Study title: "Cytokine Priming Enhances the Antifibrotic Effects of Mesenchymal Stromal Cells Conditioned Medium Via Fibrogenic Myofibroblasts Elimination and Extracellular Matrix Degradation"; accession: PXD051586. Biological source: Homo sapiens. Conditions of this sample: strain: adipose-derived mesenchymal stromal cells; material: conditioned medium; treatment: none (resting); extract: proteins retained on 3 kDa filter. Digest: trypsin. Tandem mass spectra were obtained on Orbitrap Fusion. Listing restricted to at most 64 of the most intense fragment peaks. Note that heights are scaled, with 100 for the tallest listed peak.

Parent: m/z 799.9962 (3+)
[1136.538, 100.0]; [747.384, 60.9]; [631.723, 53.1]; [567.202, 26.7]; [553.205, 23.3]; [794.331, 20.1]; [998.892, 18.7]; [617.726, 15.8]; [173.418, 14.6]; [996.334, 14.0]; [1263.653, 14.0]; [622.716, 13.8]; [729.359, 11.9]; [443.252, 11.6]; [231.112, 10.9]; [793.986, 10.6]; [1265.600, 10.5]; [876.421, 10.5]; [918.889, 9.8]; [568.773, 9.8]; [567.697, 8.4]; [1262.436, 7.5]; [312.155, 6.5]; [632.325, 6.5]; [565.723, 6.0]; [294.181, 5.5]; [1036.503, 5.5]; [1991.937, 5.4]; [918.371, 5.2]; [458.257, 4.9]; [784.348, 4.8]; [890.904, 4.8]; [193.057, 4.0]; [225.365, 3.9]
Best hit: GTDKC[+58.0055]AC[+58.0055]SNHEPYFGYSGAFK
Confidence: fairly confident, 90%
Modified residues: carboxymethylation on C5 and carboxymethylation on C7
Chemical formula: C104H144N26O36S2
Monoisotopic mass: 2396.9678 Da
Error: -0.4 ppm
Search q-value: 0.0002
From protein: Serotransferrin (TF, Q29443)
Residues: 196-216
Species: Bos taurus
Observed mass: 2396.967 Da
Order not shown by the fragments: G1-K4, C5-N9, P12-Y13, G15-A19, F20-K21
Matched peaks:
* 294.181 = y2
* 729.359 = y7
* 876.421 = y8
* 1136.538 = y10
* 568.773 = y10++
* 998.892 = y17++
* 996.334 = b9
* 567.202 = b10++
* 1262.436 = b11
* 631.723 = b11++
* 622.716 = b11-H2O++
* 793.986 = parent-H2O+++